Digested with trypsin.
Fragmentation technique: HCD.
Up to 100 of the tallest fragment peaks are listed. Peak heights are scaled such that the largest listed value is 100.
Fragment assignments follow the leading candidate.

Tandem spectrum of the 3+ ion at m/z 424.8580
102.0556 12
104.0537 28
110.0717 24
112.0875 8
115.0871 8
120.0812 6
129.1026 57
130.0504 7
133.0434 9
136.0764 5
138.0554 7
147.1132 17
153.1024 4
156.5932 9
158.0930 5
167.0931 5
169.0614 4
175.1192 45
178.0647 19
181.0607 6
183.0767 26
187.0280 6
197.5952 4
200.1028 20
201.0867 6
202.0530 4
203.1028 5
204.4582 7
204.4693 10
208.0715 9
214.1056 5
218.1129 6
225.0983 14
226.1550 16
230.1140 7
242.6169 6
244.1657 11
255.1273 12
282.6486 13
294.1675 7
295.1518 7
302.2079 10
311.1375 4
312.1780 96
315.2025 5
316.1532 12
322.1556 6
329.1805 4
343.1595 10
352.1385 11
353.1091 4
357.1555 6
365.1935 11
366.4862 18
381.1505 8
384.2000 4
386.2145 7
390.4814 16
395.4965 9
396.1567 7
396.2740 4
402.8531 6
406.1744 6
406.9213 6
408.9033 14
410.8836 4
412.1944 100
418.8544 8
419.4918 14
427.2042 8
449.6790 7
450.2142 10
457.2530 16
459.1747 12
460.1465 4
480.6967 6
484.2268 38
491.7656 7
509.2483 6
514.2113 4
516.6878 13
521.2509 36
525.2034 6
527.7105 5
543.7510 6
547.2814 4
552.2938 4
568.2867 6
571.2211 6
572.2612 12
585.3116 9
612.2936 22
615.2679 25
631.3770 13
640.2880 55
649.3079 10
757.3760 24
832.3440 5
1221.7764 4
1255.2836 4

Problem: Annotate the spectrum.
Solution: 102.0556 [a1]; 104.0537 [imm M]; 110.0717 [imm H]; 112.0875 [imm R-NH3]; 156.5932 [y2++]; 158.0930 [y1-NH3]; 169.0614 [b2-H2O]; 175.1192 [y1]; 214.1056 [y3++]; 242.6169 [y4++]; 255.1273 [b5-H2O++]; 294.1675 [y2-H2O]; 295.1518 [y2-NH3]; 312.1780 [y2]; 412.1944 [b4-H2O]; 418.8544 [precursor-H2O+++]; 427.2042 [y3]; 484.2268 [y4]; 509.2483 [b5-H2O]; 543.7510 [y9++]; 572.2612 [y10++]; 615.2679 [y5]; 640.2880 [b6-H2O]

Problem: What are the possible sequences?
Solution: EGSRPMMGDHR 0.99

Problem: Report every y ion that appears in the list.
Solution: y1, y2, y3, y4, y5, y9 and y10.

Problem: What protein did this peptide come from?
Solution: Scaffold attachment factor B2 (SAFB2, Q14151), residues 785 to 795.